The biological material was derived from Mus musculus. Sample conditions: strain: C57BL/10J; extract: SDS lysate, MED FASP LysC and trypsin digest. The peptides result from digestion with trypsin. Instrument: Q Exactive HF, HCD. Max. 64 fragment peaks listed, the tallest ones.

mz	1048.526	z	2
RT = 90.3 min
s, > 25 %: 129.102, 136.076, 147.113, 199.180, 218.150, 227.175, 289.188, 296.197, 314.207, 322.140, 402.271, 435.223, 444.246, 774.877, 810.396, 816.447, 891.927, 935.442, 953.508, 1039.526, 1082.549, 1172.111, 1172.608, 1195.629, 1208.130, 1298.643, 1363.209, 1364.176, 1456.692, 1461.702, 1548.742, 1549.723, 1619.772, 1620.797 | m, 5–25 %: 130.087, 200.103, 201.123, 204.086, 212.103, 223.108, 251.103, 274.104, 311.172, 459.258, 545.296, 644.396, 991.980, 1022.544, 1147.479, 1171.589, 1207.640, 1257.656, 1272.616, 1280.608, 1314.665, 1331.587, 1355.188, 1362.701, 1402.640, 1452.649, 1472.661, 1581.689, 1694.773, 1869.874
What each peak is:
- y1 +K, 147.113
- y2 +A, 218.150
- y3 +A, 289.188
- y4 +L, 402.271
- y6 +LE, 644.396
- y8 +GD, 816.447
- y9 +H, 953.508
- y10 +E, 1082.549
- y11 +I, 1195.629
- y12 +C, 1298.643
- y13 +Y, 1461.702
- y14 +S, 1548.742
- y14^2+, 774.877
- y15 +A, 1619.772
- y15^2+, 810.396
- y16^2+ +Y, 891.927
- y17 +S, 1869.874
- y17^2+, 935.442
- y18^2+ +L, 991.980
- b2 +LL, 227.175
- b3 +S, 314.207
- b11, 1280.608
- b13 +GD, 1452.649
- b15 +LE, 1694.773
- y1-H2O, 129.102
- y1-NH3, 130.087
- y2-NH3, 201.123
- b3-H2O, 296.197
- b4-H2O, 459.258
- a2, 199.180
- prec-H2O^2+, 1039.526
- internal SY-CO, 223.108
- internal SY, 251.103
- internal SYA, 322.140
- internal LSYA, 435.223
- immonium Y, 136.076
Rank 1: LLSYASYCIEHGDLELAAK
Confidence: 99%
Monoisotopic mass: 2095.0296 Da
Matched intensity: 61%
Backbone bonds with an ion: 16 of 18
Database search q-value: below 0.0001
Species: Mus musculus
Measured neutral mass: 2095.037 Da